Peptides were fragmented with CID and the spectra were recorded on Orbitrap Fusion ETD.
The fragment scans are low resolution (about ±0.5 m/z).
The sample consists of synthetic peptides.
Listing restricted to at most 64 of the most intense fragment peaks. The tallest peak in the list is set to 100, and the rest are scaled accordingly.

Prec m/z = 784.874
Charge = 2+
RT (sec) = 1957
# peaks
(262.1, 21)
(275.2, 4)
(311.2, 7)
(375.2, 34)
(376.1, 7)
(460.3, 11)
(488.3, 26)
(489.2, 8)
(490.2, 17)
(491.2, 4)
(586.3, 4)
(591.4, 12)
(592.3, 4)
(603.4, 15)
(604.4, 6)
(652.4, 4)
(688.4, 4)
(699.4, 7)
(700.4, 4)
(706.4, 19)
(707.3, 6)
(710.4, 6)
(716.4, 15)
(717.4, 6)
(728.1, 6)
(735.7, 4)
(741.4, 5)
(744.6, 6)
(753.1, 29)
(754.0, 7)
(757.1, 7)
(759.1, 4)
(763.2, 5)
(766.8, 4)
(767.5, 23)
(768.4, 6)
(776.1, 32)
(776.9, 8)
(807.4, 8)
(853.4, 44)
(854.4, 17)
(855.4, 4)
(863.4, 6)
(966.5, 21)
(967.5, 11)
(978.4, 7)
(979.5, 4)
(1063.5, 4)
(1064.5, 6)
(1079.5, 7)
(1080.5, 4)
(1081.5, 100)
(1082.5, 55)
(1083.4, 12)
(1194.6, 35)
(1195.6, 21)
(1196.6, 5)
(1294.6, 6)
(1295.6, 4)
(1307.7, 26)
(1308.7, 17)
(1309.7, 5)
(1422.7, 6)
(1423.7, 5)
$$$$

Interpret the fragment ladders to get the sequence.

The precursor ion at m/z 784.874 carries charge 2+, so its neutral mass is 1567.733 Da.

y series read C-terminus first; origin at water plus a proton (19.018):
y2 275.2: +256.2 = possibly K/Q + K/Q
y4 490.2: +215.0 = a gap that fits K/Q + S, or N + T (order open)
y5 591.4: +101.2 = T
y6 706.4: +115.0 = D
y7 853.4: +147.0 = possibly F, or M(+15.99)
y8 966.5: +113.1 = L/I
y9 1081.5: +115.0 = D
y10 1194.6: +113.1 = L/I
y11 1307.7: +113.1 = L/I
Final y -> MH+: 261.0 = a gap that fits C(+57.02) + T, or F + N, or M(+15.99) + N (order open)

b series (read from the N-terminus; start 1.007, a proton):
b2 262.1: +261.1 = a gap that fits C(+57.02) + T, or F + N, or M(+15.99) + N (order open)
b3 375.2: +113.1 = L/I
b4 488.3: +113.1 = L/I
b5 603.4: +115.1 = D
b6 716.4: +113.0 = L/I
b7 863.4: +147.0 = possibly F, or M(+15.99)
b8 978.4: +115.0 = D
b9 1079.5: +101.1 = T
b11 1294.6: +215.1 = a gap that fits K/Q + S, or N + T (order open)
b12 1422.7: +128.1 = K/Q
What remains between the final b ion and the whole peptide (MH+, less water)? 128.0 = K/Q

Combined: (261.1 Da)LLDL(147.0 Da)DT(215.1 Da)(K/Q)(K/Q). These steps give only the mass of each gap. L stands for leucine or isoleucine, which have the same mass.

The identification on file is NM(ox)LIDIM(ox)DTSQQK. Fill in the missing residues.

261.1: NM(ox), 261.078 by calculation
147.0: M(ox), 147.035 by calculation
215.1: SQ, 215.091 by calculation
Total: 1567.722 Da calculated, 1567.733 Da from the precursor.

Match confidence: 99%
Peaks accounted for: 1081.5 = y9, 1082.5 = y9 iso1, 853.4 = y7, 1194.6 = y10, 375.2 = b3, 776.1 = precursor-H2O++, 1307.7 = y11, 488.3 = b4, 1195.6 = y10 iso1, 262.1 = b2, 966.5 = y8, 706.4 = y6, 854.4 = y7 iso1, 1308.7 = y11 iso1, 490.2 = y4, 603.4 = b5, 716.4 = b6, 591.4 = y5, 967.5 = y8 iso1, 460.3 = a4, 489.2 = b4 iso1, 1079.5 = b9, 699.4 = b6-NH3, 376.1 = b3 iso1, 978.4 = b8, 707.3 = y6 iso1, 1294.6 = b11, 1064.5 = y9-NH3, 863.4 = b7, 728.1 = y12++, 1422.7 = b12, 717.4 = b6 iso1, 604.4 = b5 iso1, 1423.7 = b12 iso1, 1063.5 = y9-H2O, 586.3 = b5-NH3, 979.5 = b8 iso1, 592.3 = y5 iso1, 700.4 = b6-NH3 iso1, 275.2 = y2, 1295.6 = b11 iso1, 1080.5 = b9 iso1, 491.2 = y4 iso1